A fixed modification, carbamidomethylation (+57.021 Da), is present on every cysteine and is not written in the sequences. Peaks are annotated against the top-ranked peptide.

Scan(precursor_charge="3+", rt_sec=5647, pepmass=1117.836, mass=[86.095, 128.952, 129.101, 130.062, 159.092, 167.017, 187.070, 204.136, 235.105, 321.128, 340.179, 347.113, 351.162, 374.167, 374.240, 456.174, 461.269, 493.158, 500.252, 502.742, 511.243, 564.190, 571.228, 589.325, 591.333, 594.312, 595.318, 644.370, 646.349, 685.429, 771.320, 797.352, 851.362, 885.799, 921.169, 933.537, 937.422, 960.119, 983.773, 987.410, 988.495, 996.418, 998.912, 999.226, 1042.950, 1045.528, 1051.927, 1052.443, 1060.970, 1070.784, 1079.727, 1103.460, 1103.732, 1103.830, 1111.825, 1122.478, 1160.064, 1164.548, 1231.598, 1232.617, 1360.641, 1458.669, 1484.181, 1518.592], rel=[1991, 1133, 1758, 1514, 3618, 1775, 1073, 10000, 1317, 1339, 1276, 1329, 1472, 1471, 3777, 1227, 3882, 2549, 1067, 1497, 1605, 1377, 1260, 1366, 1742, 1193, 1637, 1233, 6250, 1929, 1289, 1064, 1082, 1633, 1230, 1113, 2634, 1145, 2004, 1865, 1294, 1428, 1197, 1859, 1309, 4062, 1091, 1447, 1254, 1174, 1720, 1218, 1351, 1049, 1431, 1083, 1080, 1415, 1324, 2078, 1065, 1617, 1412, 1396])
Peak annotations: 204.136 y2 | 374.240 y4 | 461.269 y5 | 589.325 y6 | 646.349 y7 | 988.495 y10 | 1045.528 y11 | 1231.598 y12 | 1360.641 y13 | 187.070 b2 | 937.422 b9 | 1164.548 b11 | 996.418 b18^2 | 1060.970 b19^2 | 129.101 y1-H2O | 987.410 b18-H2O^2 | 1051.927 b19-H2O^2 | 1052.443 b19-NH3^2 | 1111.825 parent-H2O^3 | 235.105 internal AY | 493.158 internal DFDD | 86.095 imm(L/I) | 159.092 imm(W)
Candidate peptides:
* DAYSSGDKLNIADFDDYTEWGNDIGQSGLGK | 90%
PTMs: none
Formula: C145H211N37O55
Calculated monoisotopic mass: 3350.4851 Da
Bond coverage: 12 of 30
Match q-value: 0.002
Protein: Cytochrome B (petA, I3R7V4)
Measured neutral mass: 3350.486 Da
Residues whose order the peaks leave open: D1-A2, Y3-L9, N10-I11, A12-T18, N22-I24, G28-L29, G30-K31

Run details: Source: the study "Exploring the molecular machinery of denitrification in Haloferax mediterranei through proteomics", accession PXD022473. Derived from Haloferax mediterranei ATCC 33500. The study characterises the membrane proteome of the haloarchaeon Haloferax mediterranei grown anaerobically with nitrate (denitrifying conditions). Membranes were solubilised with Triton X-100 into micelles, which were enriched for denitrification enzymes by two anion-exchange chromatography steps, and the crude extract and eluates were analysed by LC-MS/MS. Conditions of this sample: strain: R-4 (ATCC 33500); material: membrane fraction (detergent micelles); genotype: wild type; treatment: anaerobic with 50 mM nitrate (denitrifying); time: 6 days anaerobic incubation; medium: 20% salt water with 0.5% yeast extract; extract: Triton X-100 solubilised membrane proteins; method: reversed-phase peptide LC, positive ESI QTOF, Auto MS/MS. Enzyme: trypsin. Fragmented using CID.